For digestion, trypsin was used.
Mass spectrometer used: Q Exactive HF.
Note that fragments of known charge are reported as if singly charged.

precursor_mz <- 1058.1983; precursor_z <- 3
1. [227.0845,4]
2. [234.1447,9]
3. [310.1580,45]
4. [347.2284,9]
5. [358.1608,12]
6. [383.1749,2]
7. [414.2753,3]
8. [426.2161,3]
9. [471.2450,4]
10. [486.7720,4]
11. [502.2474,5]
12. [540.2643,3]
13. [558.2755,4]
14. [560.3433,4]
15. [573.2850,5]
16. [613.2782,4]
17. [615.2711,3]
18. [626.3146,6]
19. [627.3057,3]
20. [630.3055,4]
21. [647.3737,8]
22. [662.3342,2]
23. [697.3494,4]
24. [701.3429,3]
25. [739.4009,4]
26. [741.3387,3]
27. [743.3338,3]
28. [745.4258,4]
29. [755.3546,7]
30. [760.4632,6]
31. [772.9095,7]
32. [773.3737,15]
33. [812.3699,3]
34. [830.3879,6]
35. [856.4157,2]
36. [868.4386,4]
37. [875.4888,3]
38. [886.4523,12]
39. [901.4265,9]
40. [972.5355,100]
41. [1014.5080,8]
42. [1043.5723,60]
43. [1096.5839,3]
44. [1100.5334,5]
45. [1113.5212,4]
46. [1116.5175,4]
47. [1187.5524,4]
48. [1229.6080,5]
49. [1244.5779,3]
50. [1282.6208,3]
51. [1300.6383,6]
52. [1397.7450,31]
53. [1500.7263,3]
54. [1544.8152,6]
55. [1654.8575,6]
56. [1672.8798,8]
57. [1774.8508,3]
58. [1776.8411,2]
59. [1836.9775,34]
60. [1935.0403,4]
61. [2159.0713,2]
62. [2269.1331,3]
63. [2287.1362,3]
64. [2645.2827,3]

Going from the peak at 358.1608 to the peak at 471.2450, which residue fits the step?
The gap equals 113.0842 and corresponds to leucine or isoleucine (L/I), which has a residue mass of 113.0841.

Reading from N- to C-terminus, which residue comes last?
The residue is lysine (K).

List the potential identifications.
IEDLSSQIQSQAAEQFK(+226.08)APDLSNVISK - fairly confident

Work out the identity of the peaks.
y2 234.1447; y3 347.2284; b3 358.1608; internal K(+226.08)A 426.2161; b4 471.2450; y9++ 486.7720; internal FK(+226.08) 502.2474; b5-H2O 540.2643; b5 558.2755; y5 560.3433; internal FK(+226.08)A 573.2850; internal PDLSNV 626.3146; b6-H2O 627.3057; internal QFK(+226.08) 630.3055; y6 647.3737; internal QFK(+226.08)A 701.3429; b7-H2O 755.3546; y7 760.4632; y12++ 772.9095; b7 773.3737; b8-H2O 868.4386; y8 875.4888; b8 886.4523; y9 972.5355; b9 1014.5080; y10 1043.5723; b11 1229.6080; b12-H2O 1282.6208; b12 1300.6383; y11 1397.7450; b14 1500.7263; y12 1544.8152; y13-H2O 1654.8575; y13 1672.8798; y18 2159.0713; y19-H2O 2269.1331; y19 2287.1362